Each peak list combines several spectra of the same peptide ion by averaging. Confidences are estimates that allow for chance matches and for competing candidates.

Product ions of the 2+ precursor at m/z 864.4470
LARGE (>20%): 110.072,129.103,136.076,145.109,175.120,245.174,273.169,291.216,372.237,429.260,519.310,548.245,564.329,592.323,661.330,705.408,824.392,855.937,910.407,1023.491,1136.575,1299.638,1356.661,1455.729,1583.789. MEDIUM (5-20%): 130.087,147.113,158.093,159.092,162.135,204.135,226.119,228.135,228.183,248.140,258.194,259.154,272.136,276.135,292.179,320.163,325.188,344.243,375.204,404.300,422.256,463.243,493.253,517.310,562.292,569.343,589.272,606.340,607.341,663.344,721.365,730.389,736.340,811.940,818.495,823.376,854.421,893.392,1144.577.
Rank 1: [+144.1021]-QVGYIISC[+57.0215]TATTNR (high)
Chemical formula: C70[13C]3H122N21[15N]O24S; Intensity explained: 58%; Cleavages seen: 10 of 13
Peak identities: 136.076 imm. Y, 145.109 tag ion, 158.093 y1-NH3, 175.120 y1, 245.174 a1, 272.136 y2-NH3, 273.169 b1, 320.163 int(VGY), 344.243 a2, 372.237 b2, 429.260 b3, 562.292 y5, 564.329 a4, 592.323 b4, 663.344 y6, 705.408 b5, 818.495 b6, 823.376 y7, 855.937 prec-NH3++, 910.407 y8, 1023.491 y9, 1136.575 y10, 1299.638 y11, 1356.661 y12, 1455.729 y13

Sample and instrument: Sample origin: Plasmodium falciparum. Frag. method: HCD.